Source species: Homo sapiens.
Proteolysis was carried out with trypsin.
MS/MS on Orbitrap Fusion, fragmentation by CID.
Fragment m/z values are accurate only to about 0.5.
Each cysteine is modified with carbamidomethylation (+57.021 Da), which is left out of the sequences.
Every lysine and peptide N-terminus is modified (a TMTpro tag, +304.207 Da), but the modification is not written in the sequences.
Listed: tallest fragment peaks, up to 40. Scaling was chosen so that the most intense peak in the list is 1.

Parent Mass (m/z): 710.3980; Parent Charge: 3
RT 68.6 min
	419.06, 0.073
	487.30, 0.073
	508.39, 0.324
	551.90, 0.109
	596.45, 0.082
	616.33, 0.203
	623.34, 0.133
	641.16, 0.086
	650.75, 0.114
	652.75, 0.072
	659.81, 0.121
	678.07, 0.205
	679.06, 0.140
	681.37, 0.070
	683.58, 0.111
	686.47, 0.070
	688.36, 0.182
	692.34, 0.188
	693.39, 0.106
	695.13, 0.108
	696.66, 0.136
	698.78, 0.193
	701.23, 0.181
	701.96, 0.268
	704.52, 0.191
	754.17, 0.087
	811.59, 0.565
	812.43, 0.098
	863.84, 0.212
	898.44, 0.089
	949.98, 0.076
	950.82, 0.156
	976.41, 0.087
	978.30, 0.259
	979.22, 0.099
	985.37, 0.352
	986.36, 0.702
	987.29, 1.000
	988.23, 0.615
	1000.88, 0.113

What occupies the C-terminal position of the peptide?
K, that is, lysine.

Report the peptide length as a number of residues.
11 amino acid residues.

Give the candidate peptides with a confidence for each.
VKHEESGMDGK, high

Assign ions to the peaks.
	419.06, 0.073 b2^2+
	487.30, 0.073 b3^2+
	508.39, 0.324 y2
	551.90, 0.109 b4^2+
	596.45, 0.082 ?
	616.33, 0.203 b5^2+
	623.34, 0.133 y3
	641.16, 0.086 ?
	650.75, 0.114 ?
	652.75, 0.072 ?
	659.81, 0.121 b6^2+
	678.07, 0.205 ?
	679.06, 0.140 ?
	681.37, 0.070 ?
	683.58, 0.111 ?
	686.47, 0.070 ?
	688.36, 0.182 b7^2+
	692.34, 0.188 ?
	693.39, 0.106 ?
	695.13, 0.108 ?
	696.66, 0.136 ?
	698.78, 0.193 ?
	701.23, 0.181 ?
	701.96, 0.268 ?
	704.52, 0.191 prec-18^3+
	754.17, 0.087 b8^2+
	811.59, 0.565 b9^2+ or y5
	812.43, 0.098 ?
	863.84, 0.212 y10^2+
	898.44, 0.089 y6
	949.98, 0.076 ?
	950.82, 0.156 ?
	976.41, 0.087 ?
	978.30, 0.259 ?
	979.22, 0.099 ?
	985.37, 0.352 ?
	986.36, 0.702 ?
	987.29, 1.000 ?
	988.23, 0.615 ?
	1000.88, 0.113 ?

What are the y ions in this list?
y2, y3, y6 and y10.